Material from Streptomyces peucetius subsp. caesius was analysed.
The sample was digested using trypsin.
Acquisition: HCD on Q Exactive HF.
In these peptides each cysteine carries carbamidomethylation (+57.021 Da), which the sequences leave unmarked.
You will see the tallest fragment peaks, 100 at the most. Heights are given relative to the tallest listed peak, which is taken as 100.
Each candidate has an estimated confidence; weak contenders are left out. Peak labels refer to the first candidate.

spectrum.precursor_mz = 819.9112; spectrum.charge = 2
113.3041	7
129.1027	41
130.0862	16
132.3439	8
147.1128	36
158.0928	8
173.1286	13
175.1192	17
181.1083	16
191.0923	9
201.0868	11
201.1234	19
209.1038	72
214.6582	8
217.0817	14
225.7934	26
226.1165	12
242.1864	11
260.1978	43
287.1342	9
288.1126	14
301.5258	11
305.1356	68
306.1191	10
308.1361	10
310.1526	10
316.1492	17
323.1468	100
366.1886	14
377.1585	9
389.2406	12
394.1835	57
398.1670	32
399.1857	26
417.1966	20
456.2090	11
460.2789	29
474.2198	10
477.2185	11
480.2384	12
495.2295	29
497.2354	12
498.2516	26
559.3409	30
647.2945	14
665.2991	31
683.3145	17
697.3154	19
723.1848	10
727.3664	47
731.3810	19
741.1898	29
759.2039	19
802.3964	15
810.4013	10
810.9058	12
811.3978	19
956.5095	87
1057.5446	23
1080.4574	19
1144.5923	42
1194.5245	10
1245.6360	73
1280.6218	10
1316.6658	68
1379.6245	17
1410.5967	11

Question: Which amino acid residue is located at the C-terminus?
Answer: K (lysine).

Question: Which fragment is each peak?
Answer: 147.1128 -> y1 | 260.1978 -> y2 | 389.2406 -> y3 | 460.2789 -> y4 | 559.3409 -> y5 | 731.3810 -> y7 | 956.5095 -> y9 | 1057.5446 -> y10 | 1144.5923 -> y11 | 1245.6360 -> y12 | 1316.6658 -> y13 | 727.3664 -> y14++ | 323.1468 -> b3 | 394.1835 -> b4 | 495.2295 -> b5 | 683.3145 -> b7 | 1080.4574 -> b11 | 1379.6245 -> b14 | 129.1027 -> y1-H2O | 130.0862 -> y1-NH3 | 242.1864 -> y2-H2O | 305.1356 -> b3-H2O | 306.1191 -> b3-NH3 | 377.1585 -> b4-NH3 | 477.2185 -> b5-H2O | 665.2991 -> b7-H2O | 474.2198 -> b10-H2O++ | 158.0928 -> a2 | 366.1886 -> a4 | 810.9058 -> p-H2O++ | 811.3978 -> p-NH3++ | 181.1083 -> AH-CO internal | 201.0868 -> AE internal | 209.1038 -> AH internal | 310.1526 -> HAT internal | 398.1670 -> PQGD internal | 497.2354 -> PQGDV internal

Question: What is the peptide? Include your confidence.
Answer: NAHATSTPQGDVAEIK - 99%